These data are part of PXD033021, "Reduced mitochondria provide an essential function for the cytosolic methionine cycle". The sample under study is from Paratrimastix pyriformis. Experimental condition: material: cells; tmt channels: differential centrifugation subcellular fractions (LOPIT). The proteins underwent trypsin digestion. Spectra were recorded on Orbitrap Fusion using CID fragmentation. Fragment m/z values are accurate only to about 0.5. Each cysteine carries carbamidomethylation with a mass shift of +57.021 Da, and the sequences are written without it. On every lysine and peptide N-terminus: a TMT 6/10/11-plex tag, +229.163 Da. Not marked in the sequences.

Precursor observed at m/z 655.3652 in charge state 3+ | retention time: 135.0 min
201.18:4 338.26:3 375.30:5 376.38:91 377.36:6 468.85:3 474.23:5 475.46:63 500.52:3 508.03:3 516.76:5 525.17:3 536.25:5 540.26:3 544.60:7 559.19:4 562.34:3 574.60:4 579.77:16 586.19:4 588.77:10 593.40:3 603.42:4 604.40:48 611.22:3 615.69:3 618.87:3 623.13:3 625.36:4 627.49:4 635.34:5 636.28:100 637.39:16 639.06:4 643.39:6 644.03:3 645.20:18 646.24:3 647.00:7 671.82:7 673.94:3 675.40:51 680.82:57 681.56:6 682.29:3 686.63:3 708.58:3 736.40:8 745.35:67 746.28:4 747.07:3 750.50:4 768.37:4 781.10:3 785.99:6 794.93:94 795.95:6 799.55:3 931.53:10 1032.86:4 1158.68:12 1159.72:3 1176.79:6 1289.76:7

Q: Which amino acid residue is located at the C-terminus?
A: Lysine, K.

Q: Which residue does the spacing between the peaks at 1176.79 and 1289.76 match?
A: The residue matching the gap of 112.97 is leucine or isoleucine (L/I), residue mass 113.08.

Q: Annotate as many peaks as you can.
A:
376.38	y1
475.46	y2
604.40	y3
675.40	y4
338.26	y4^2
931.53	b5
1176.79	b8
588.77	b8^2
1289.76	b9
645.20	b9^2
680.82	b10^2
745.35	b11^2
794.93	b12^2
750.50	b4-H2O
1158.68	b8-H2O
579.77	b8-H2O^2
636.28	b9-H2O^2
736.40	b11-H2O^2
377.36	y1 isotope
1159.72	b8-H2O isotope

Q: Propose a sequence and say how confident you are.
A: YFLDYTGSLAEVK, probability 99%

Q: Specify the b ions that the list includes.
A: b5, b8, b9, b10, b11 and b12.

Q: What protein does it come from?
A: Proteasome subunit beta (PAPYR_10881, A0ABQ8UAQ3), residues 114 to 126.

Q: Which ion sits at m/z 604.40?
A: At m/z 604.40 the ion is y3, which denotes the last 3 residues (EVK), charge 1+.

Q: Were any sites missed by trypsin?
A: There are none.